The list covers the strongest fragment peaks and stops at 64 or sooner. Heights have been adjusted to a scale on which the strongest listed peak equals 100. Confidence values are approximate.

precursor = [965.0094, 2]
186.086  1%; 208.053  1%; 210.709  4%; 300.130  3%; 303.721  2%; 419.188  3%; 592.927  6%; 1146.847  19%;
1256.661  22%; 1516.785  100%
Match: ANNLPYPLVTDENSILR
Assignment confidence: 0.90
PTMs: none
Theoretical neutral mass: 1928.0003 Da
Mass error: +2.0 ppm
Protein match: thioredoxin-dependent peroxiredoxin (CHLRE_10g422300v5, A8ICK6)
Position in protein: 125-141
Organism: Chlamydomonas reinhardtii
Measured neutral mass: 1928.004 Da
Marked peaks: y13 = 1516.785, y11 = 1256.661, b3 = 300.130, b2 = 186.086

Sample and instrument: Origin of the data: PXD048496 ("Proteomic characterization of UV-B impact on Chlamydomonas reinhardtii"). Sample organism: Chlamydomonas reinhardtii. Conditions of this sample: material: cells, membrane-enriched pellet; treatment: UV-B; time: 16 h; medium: High Salt Medium. Proteins were subjected to digestion with trypsin. The experiment used Q Exactive HF as its mass spectrometer.